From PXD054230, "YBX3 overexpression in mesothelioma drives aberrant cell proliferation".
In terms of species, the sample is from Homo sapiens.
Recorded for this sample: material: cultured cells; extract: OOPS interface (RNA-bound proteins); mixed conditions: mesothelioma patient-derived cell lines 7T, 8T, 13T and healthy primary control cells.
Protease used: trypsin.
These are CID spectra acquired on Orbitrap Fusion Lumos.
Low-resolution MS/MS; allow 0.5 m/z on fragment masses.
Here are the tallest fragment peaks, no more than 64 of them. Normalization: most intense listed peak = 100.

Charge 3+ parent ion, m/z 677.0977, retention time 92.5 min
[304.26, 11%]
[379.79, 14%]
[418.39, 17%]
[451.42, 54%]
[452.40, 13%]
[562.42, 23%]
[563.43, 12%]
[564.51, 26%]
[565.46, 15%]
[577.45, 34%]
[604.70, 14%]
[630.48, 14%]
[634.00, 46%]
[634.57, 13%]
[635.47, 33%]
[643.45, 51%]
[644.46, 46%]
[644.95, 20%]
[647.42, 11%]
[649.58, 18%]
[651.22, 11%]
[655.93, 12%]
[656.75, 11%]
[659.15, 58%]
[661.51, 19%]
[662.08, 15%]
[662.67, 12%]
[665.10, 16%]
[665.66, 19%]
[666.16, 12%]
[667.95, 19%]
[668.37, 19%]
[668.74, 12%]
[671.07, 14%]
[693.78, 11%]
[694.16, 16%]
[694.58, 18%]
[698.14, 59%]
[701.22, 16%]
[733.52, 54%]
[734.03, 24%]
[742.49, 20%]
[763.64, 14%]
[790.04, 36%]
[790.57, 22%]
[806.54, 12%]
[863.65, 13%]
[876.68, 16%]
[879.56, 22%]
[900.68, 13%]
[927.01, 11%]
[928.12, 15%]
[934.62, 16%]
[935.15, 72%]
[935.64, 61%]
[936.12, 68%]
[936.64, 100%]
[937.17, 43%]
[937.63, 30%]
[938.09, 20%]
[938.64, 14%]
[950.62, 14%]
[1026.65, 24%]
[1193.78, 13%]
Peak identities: 451.42: y1, 564.51: y2, 635.47: y3, 763.64: y4, 876.68: y5, 806.54: y9^2+, 418.39: b1, 577.45: b5^2+, 634.00: b6^2+, 698.14: b7^2+, 733.52: b8^2+, 790.04: b9^2+, 452.40: y1 isotope
Best match: [+304.2071]-LK[+304.2071]SSELQAIK[+304.2071], probability 0.99
PTMs: a TMTpro tag on the N-terminus, a TMTpro tag on K2 and a TMTpro tag on K10; Calculated mass: 2028.2765 Da; Mass error: -2.6 ppm; Intensity explained: 26%; Backbone bonds with an ion: 6 of 9; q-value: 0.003; Source protein: RNA-binding protein Raly (RALY, Q9UKM9); Precursor neutral mass: 2028.271 Da